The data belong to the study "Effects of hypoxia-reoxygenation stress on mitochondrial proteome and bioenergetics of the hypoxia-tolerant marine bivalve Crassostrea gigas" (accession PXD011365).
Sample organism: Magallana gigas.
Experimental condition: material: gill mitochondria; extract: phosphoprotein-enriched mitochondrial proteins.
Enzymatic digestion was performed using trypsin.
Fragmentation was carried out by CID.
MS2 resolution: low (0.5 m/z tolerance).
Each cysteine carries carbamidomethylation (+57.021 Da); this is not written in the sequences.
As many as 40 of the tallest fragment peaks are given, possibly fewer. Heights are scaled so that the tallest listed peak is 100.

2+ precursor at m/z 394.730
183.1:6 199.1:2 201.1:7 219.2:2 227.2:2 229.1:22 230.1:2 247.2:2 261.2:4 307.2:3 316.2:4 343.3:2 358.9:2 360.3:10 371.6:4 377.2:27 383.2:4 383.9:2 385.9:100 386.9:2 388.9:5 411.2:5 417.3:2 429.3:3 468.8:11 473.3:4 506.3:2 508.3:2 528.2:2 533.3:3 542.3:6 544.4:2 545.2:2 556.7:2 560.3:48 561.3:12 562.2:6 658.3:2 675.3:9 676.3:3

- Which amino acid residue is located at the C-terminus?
  Lysine, K.

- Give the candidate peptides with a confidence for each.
  #1 LDSIVNK | 99%

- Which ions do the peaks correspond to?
  201.1: a_2
229.1: b_2
261.2: y_2
316.2: b_3
360.3: y_3
385.9: parent-H2O++
411.2: b_4-H2O
429.3: b_4
473.3: y_4
542.3: y_5-H2O
560.3: y_5
561.3: y_5 isotope
675.3: y_6
676.3: y_6 isotope